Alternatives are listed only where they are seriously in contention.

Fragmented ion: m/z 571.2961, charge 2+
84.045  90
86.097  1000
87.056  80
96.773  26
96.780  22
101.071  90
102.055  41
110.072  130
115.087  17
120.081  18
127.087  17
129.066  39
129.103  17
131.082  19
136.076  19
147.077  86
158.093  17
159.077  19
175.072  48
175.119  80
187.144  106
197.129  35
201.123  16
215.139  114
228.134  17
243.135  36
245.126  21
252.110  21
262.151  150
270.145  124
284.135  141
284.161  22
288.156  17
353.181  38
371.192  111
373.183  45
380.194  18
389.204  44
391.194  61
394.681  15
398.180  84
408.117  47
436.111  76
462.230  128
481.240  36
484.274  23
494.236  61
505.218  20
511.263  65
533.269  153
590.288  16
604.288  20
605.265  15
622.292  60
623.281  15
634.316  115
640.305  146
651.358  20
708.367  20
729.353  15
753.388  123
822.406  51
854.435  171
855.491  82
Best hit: SSITIELNHQ
Chance of being right: 99%
Could also be: none found
Mods: none | Molecular formula: C48H80N14O18 | Monoisotopic mass: 1140.5775 Da | Matched intensity: 68% | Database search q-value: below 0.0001 | Protein: Aldose 1-epimerase (galM, P39840) | Location: 316-325 | Precursor neutral mass: 1140.578 Da | Order taken from the database: none
Fragment annotation: y1 (147.077), y2 (284.135), y3 (398.180), y4 (511.263), y5 (640.305), y6 (753.388), y7 (854.435), b2 (175.072), b3 (288.156), b4 (389.204), y1-H2O (129.066), y4-NH3 (494.236), y5-H2O (622.292), y5-NH3 (623.281), b3-H2O (270.145), b4-H2O (371.192), b5-H2O (484.274), internal IT-CO (187.144), internal IT-H2O (197.129), internal SI (201.123), internal IT (215.139), internal LN (228.134), internal IE (243.135), internal NH (252.110), immonium E-H2O (84.045), immonium L/I (86.097), immonium N (87.056), immonium Q (101.071), immonium E (102.055), immonium H (110.072)

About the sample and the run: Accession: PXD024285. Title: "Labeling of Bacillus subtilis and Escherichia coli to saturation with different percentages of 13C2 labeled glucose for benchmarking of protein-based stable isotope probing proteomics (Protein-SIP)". The study's record names Escherichia coli and Bacillus subtilis subsp. subtilis 6051-HGW. Conditions of this sample: strain: ATCC 6051; material: cells; medium: Bacillus minimal medium with glucose; treatment: glucose-2-13C labeling; dose: 0% 13C2 glucose (natural abundance). Proteolytic enzyme: trypsin. Fragmentation: HCD; instrument: Q Exactive Plus.